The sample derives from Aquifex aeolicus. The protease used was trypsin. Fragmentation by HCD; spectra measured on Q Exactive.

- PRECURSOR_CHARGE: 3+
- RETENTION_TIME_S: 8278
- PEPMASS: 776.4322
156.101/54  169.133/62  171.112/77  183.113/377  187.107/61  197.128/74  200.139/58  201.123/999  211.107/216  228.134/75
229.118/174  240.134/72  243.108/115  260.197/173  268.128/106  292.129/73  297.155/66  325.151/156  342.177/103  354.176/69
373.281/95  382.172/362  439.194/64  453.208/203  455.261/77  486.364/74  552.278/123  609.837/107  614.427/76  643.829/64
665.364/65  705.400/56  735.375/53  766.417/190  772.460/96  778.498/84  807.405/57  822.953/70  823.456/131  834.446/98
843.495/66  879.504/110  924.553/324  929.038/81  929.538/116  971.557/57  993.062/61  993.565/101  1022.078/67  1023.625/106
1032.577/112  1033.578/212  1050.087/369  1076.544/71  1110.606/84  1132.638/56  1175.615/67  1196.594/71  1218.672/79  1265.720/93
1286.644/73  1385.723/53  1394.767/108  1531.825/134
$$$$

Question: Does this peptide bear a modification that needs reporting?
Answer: No.

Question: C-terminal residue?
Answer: Lysine (K)

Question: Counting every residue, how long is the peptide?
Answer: Length: 21 residues.

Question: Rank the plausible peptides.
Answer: EVGGGAVLLHENQVFYQLILK
Confidence: very high

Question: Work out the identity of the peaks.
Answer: 260.20 y2, 373.28 y3, 486.36 y4, 614.43 y5, 924.55 y7, 1023.63 y8, 1265.72 y10, 1394.77 y11, 1531.83 y12, 766.42 y12 2+, 822.95 y13 2+, 879.50 y14 2+, 929.04 y15 2+, 993.06 y17 2+, 1050.09 y19 2+, 229.12 b2, 211.11 b2-H2O, 268.13 b3-H2O, 325.15 b4-H2O, 382.17 b5-H2O, 453.21 b6-H2O, 552.28 b7-H2O, 665.36 b8-H2O, 1286.64 b13-H2O, 643.83 b13-H2O 2+, 1385.72 b14-H2O, 201.12 a2, 171.11 AV internal, 200.14 QV-CO internal, 228.13 QV internal, 243.11 NQ internal, 292.13 YQ internal, 342.18 NQV internal, 439.19 FYQ internal, 823.46 y13 2+ M+1, 929.54 y15 2+ M+1, 993.57 y17 2+ M+1

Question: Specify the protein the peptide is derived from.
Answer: lipoate--protein ligase (aq_1952, O67765), residues 67 to 87.

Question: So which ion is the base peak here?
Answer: The m/z 201.123 peak is a2, meaning the first 2 residues (EV), charge 1+, minus CO.

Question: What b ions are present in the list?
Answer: b2.

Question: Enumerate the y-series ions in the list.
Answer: y2, y3, y4, y5, y7, y8, y10, y11, y12, y13, y14, y15, y17 and y19.